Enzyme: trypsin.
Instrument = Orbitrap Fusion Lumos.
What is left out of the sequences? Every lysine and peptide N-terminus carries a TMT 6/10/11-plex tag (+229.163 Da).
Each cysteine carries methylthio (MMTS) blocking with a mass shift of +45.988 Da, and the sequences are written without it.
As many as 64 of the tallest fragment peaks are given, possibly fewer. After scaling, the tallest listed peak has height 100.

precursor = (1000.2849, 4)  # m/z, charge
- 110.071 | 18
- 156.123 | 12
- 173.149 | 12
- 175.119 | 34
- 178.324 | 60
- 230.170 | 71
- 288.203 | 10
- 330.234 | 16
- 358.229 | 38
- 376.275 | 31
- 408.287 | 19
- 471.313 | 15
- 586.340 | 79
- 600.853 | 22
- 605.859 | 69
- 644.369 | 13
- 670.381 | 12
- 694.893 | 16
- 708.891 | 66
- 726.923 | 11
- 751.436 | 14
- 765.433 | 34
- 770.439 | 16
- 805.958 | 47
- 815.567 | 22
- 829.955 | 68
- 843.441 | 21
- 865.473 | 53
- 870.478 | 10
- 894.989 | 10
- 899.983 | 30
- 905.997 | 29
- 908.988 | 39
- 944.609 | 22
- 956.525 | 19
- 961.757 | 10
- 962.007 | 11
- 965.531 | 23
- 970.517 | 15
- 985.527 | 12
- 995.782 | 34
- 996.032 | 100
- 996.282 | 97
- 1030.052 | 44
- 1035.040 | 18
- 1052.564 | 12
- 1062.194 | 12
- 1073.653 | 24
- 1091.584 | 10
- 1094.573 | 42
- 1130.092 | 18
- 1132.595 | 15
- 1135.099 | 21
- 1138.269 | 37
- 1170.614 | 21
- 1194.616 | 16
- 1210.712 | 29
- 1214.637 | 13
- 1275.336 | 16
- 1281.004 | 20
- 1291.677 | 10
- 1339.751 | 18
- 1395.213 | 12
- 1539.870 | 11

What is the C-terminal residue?
The residue is arginine (R).

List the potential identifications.
QIDQEKSELQ(deam)ASLEEAEASLEHEEGKILR
Match confidence: 0.99
Lower-ranked matches: none

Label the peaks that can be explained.
996.032 precursor-NH3++++, 996.282 precursor-NH3++++ 13C, 586.340 b3, 230.170 whole tag, 605.859 y8++, 829.955 b10++, 708.891 b8++, 865.473 b11++, 805.958 y12++, 1030.052 b14++, 1094.573 b15++, 908.988 b12++, 358.229 b1, 1138.269 y26+++, 175.119 y1, 995.782 precursor-H2O++++, 765.433 b9++, 899.983 b12-H2O++, 905.997 y14++, 1210.712 y8, 1073.653 y7, 965.531 b13++, 944.609 y6, 600.853 b6++, 815.567 y5, 843.441 b5, 1135.099 y18++, 1170.614 y19++, 408.287 y5++, 956.525 b13-H2O++, 1339.751 y9, 1130.092 b16++, 110.071 Imm-H, 1035.040 y16++, 1275.336 b28+++, 1194.616 b17++, 770.439 y11++, 330.234 a1, 970.517 y15++, 471.313 b2, 644.369 b7++, 1052.564 y24+++, 670.381 y9++, 962.007 y15-NH3++, 726.923 y10++, 1539.870 y11, 870.478 y13++, 288.203 y2, 1091.584 y17++, 1291.677 y21++

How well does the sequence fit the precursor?
The mass error is +0.1 ppm, as the calculated m/z is 1000.2848.